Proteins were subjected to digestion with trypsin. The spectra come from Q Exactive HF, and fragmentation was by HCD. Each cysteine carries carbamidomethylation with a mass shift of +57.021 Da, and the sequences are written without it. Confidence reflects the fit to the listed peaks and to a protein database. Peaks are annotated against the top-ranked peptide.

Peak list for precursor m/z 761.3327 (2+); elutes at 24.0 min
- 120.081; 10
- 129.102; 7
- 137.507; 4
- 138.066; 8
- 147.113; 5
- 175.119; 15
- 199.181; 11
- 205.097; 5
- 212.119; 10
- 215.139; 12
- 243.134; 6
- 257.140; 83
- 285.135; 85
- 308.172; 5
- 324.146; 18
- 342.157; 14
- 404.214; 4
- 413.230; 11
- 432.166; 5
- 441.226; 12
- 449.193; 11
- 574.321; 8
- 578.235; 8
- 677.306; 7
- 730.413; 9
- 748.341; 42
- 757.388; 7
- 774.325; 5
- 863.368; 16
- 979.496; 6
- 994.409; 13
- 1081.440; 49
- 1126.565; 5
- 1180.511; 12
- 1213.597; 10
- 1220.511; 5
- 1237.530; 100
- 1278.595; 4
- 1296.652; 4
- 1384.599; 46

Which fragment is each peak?
175.119 y1 +R | 449.193 y3 +NC | 578.235 y4 +E | 677.306 y5 +V | 748.341 y6 +A | 863.368 y7 +D | 994.409 y8 +M | 1081.440 y9 +S | 1180.511 y10 +V | 1237.530 y11 +G | 1384.599 y12 +F | 285.135 b2 +HF | 342.157 b3 +G | 441.226 b4 +V | 774.325 b7 +SMD | 432.166 y3-NH3 | 1220.511 y11-NH3 | 324.146 b3-H2O | 257.140 a2 | 413.230 a4 | 205.097 FG internal | 120.081 imm(F)

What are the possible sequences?
HFGVSMDAVENCR - 0.99

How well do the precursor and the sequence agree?
m/z (calc) = 761.3323; error = +0.5 ppm.

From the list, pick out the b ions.
b2, b3, b4 and b7.

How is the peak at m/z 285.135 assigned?
Assignment for m/z 285.135: b2, i.e. the first 2 residues (HF), charge 1+.

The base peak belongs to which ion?
m/z 1237.530: y11, the last 11 residues (GVSMDAVENCR), charge 1+.